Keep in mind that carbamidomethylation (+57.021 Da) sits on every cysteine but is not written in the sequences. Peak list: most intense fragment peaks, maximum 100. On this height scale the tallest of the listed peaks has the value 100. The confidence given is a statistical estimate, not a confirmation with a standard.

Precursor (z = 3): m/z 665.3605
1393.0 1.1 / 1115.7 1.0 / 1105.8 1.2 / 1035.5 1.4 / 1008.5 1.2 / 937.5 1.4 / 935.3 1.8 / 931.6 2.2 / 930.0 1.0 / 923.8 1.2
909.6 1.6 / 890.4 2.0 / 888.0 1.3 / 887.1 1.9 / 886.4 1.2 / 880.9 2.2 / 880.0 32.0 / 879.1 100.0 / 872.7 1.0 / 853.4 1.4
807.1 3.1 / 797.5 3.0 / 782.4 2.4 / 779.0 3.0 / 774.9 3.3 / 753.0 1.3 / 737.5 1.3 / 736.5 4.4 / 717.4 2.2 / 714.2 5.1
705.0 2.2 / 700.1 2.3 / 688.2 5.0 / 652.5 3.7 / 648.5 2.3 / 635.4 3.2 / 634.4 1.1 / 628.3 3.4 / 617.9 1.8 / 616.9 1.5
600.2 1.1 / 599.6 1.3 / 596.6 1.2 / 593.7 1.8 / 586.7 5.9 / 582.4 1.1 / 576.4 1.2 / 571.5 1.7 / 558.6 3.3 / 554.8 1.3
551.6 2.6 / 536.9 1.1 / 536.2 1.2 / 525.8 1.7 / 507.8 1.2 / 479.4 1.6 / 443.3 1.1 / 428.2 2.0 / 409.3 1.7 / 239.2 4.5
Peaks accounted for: 628.3 [b6], 635.4 [y5], 717.4 [y6-NH3], 774.9 [y14-H2O(2+)]
Best candidate: AARESLRCGTTGVVTFIR (75%)

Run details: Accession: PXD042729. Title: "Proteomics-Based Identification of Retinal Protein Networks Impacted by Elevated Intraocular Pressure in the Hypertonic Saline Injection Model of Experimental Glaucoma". Derived from Rattus norvegicus. The digesting enzyme was trypsin. Instrument = LTQ Orbitrap Velos. Low-resolution MS/MS; allow 0.5 m/z on fragment masses.